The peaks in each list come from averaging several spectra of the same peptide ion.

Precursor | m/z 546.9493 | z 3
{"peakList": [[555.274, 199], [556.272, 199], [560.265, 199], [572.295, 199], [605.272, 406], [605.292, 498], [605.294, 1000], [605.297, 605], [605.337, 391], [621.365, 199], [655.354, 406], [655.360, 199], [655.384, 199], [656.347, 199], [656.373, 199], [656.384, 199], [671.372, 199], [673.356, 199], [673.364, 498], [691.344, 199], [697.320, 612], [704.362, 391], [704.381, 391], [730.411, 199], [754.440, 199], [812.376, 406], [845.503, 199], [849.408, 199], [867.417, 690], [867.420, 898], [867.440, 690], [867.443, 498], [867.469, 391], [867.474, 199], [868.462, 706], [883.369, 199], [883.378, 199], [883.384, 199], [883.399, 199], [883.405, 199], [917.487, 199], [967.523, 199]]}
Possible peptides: {"VVGSTQTVYVDSLDR": "90%"}
Mods: none; Calculated monoisotopic mass: 1637.8261 Da; Share of listed intensity explained: 23%
Assigned peaks:
555.27  b6-NH3
572.30  b6
605.29  y5
655.35  b7-H2O
656.35  b7-H2O 13C
673.36  b7
704.36  y6
849.41  y7-H2O
867.42  y7
917.49  b9-H2O

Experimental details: Species of origin: Zea mays. Fragment ions were generated by CID.